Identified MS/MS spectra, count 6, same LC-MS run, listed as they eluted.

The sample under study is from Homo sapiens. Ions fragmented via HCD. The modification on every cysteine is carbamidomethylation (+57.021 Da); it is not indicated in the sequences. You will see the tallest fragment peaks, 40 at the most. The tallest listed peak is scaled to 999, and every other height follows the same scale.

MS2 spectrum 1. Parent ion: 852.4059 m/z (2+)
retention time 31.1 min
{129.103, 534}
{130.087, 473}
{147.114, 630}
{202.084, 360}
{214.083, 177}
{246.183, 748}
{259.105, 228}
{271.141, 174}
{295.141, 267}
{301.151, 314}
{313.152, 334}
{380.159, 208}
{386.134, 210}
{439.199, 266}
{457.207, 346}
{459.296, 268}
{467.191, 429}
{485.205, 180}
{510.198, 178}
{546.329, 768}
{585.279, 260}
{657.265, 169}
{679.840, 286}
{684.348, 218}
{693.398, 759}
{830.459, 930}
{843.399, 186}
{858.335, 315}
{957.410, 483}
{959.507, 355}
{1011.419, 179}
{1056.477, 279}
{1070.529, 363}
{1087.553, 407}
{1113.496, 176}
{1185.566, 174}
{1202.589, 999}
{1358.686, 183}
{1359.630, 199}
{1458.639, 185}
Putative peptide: GSSNGVDQEHFSNVVK
Chance of being right: 0.99
Interpreted peaks: 129.10: y1-H2O | 130.09: y1-NH3 | 147.11: y1 | 202.08: internal SN | 214.08: b3-H2O | 246.18: y2 | 259.11: internal SNG | 271.14: internal NGV | 301.15: internal SNV | 386.13: b5-NH3 | 459.30: y4 | 485.21: b6-NH3 | 510.20: internal DQEH | 546.33: y5 | 679.84: y12++ | 693.40: y6 | 830.46: y7 | 843.40: prec-H2O++ | 959.51: y8 | 1011.42: b10 | 1070.53: y9-NH3 | 1087.55: y9 | 1185.57: y10-NH3 | 1202.59: y10 | 1358.69: y12 | 1458.64: b14

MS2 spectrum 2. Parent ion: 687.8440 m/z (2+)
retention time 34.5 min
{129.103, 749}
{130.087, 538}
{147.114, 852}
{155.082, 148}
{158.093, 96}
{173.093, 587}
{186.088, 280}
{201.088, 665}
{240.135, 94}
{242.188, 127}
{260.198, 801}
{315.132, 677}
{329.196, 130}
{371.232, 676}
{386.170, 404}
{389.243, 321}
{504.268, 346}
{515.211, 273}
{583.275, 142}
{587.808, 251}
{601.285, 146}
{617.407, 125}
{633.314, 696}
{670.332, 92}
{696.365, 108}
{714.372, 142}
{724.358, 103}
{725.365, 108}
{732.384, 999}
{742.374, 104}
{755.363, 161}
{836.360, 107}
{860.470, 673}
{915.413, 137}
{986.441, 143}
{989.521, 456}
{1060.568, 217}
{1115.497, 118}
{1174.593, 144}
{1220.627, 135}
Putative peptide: AENAEKVEDELK
Chance of being right: 0.99
Interpreted peaks: 129.10: y1-H2O | 130.09: y1-NH3 | 147.11: y1 | 158.09: internal NA-CO | 173.09: a2 | 186.09: internal NA | 201.09: b2 | 242.19: y2-H2O | 260.20: y2 | 315.13: b3 | 371.23: y3-H2O | 386.17: b4 | 389.24: y3 | 504.27: y4 | 515.21: b5 | 587.81: y10++ | 633.31: y5 | 714.37: y6-H2O | 724.36: b7-H2O | 732.38: y6 | 742.37: b7 | 860.47: y7 | 986.44: b9 | 989.52: y8 | 1060.57: y9 | 1115.50: b10 | 1174.59: y10

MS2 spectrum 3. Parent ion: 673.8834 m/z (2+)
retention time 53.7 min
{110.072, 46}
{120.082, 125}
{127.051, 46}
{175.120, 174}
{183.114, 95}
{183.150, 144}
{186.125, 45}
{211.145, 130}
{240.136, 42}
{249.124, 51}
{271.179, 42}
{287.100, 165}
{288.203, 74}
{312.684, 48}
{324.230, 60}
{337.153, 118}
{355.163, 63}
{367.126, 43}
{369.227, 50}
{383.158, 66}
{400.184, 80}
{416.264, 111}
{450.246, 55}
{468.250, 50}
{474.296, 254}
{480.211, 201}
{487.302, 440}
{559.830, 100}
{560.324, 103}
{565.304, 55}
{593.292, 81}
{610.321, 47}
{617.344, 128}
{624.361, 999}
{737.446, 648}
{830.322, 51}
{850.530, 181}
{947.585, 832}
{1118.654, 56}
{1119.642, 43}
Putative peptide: LN[Deamidated]GNPLLHAQLR
Chance of being right: 0.98
Interpreted peaks: 110.07: H immonium | 175.12: y1 | 183.15: internal PL-CO | 211.15: internal PL | 271.18: y2-NH3 | 287.10: internal N[Deamidated]GN | 288.20: y2 | 324.23: internal PLL | 369.23: y6++ | 383.16: b4-NH3 | 400.18: b4 | 416.26: y3 | 450.25: internal LHAQ | 474.30: y8++ | 480.21: b5-NH3 | 487.30: y4 | 559.83: y10++ | 593.29: b6-NH3 | 610.32: b6 | 617.34: y11++ | 624.36: y5 | 737.45: y6 | 850.53: y7 | 947.59: y8 | 1118.65: y10

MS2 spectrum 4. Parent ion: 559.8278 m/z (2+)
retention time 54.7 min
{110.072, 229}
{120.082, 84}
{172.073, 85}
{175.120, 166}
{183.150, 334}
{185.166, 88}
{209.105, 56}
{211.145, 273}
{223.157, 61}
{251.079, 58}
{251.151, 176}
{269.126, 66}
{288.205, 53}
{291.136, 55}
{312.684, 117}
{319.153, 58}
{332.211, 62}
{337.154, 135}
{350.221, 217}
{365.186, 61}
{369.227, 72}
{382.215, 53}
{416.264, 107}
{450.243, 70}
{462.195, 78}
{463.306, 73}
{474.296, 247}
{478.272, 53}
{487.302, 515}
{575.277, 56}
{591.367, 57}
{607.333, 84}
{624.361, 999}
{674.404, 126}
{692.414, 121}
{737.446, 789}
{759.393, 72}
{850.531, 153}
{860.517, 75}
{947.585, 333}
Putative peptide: GNPLLHAQLR
Chance of being right: 0.99
Interpreted peaks: 110.07: H immonium | 172.07: b2 | 175.12: y1 | 183.15: internal PL-CO | 209.11: internal HA | 211.15: internal PL | 223.16: internal LH-CO | 251.15: internal LH | 269.13: b3 | 288.21: y2 | 312.68: y5++ | 365.19: b4-NH3 | 369.23: y6++ | 382.22: b4 | 416.26: y3 | 474.30: y8++ | 478.27: b5-NH3 | 487.30: y4 | 607.33: y5-NH3 | 624.36: y5 | 737.45: y6 | 850.53: y7 | 947.59: y8

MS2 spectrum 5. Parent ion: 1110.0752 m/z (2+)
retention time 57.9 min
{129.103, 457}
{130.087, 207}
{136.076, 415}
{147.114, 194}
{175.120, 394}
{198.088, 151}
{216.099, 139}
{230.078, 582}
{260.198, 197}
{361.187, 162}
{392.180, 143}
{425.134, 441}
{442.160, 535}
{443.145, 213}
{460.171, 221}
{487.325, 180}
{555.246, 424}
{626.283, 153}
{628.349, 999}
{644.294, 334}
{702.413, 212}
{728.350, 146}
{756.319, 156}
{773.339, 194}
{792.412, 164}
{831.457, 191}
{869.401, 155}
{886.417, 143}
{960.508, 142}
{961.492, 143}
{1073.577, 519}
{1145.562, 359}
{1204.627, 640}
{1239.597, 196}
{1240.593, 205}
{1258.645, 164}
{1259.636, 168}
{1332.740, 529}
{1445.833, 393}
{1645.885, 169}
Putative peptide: [Acetyl]-TAVELEMAKMLEENTNILK
Chance of being right: 0.99
Interpreted peaks: 129.10: y1-H2O | 130.09: y1-NH3 | 147.11: y1 | 260.20: y2 | 487.33: y4 | 702.41: y6 | 831.46: y7 | 869.40: b8-H2O | 960.51: y8 | 1073.58: y9 | 1204.63: y10 | 1259.64: b11 | 1332.74: y11

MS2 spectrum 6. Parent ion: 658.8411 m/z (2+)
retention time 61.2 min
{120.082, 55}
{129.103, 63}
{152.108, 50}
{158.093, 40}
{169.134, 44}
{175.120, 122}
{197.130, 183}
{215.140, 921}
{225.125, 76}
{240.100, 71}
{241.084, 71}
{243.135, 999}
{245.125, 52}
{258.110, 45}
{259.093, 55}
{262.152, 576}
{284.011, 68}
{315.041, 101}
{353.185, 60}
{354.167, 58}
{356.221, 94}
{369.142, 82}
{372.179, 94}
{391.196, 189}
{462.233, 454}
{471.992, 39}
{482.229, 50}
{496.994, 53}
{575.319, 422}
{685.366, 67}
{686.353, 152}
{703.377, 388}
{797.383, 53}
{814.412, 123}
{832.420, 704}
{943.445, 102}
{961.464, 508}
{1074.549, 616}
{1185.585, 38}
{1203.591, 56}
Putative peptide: LELEEQLAESR
Chance of being right: 0.99
Interpreted peaks: 158.09: y1-NH3 | 175.12: y1 | 215.14: a2 | 225.13: b2-H2O | 240.10: internal EQ-H2O | 241.08: internal EE-H2O | 243.14: b2 | 245.13: y2-NH3 | 258.11: internal EQ | 259.09: internal EE | 262.15: y2 | 354.17: internal ELE-H2O | 356.22: b3 | 372.18: internal ELE | 391.20: y3 | 462.23: y4 | 575.32: y5 | 685.37: y6-H2O | 686.35: y6-NH3 | 703.38: y6 | 814.41: y7-H2O | 832.42: y7 | 943.45: y8-H2O | 961.46: y8 | 1074.55: y9 | 1185.59: y10-H2O | 1203.59: y10